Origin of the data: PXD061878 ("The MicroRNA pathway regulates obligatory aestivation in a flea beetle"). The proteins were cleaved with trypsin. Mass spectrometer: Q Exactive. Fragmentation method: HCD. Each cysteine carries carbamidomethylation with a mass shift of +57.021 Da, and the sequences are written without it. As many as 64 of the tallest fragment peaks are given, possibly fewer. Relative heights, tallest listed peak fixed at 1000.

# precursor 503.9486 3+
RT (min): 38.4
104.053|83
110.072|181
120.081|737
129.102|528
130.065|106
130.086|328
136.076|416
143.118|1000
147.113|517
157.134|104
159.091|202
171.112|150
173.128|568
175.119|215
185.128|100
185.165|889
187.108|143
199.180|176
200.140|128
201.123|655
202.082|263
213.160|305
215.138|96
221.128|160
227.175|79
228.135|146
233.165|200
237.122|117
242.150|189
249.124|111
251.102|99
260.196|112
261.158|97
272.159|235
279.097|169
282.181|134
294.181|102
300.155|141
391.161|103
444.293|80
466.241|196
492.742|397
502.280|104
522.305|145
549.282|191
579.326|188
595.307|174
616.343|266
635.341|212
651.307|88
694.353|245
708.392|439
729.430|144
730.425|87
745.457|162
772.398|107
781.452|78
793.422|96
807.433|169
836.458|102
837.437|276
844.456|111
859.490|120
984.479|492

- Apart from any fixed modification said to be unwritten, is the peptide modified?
  Negative.

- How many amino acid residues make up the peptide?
  It has 13 residues.

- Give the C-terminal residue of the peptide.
  The residue is lysine (K).

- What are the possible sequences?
  1. IVSILPDHPYVEK (prob. 0.99)

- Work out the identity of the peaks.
  110.072 imm H; 129.102 y1-H2O; 130.086 y1-NH3; 136.076 imm Y; 147.113 y1; 185.165 a2; 213.160 b2; 282.181 b3-H2O; 492.742 y8++; 549.282 y9++; 635.341 y5; 772.398 y6; 984.479 y8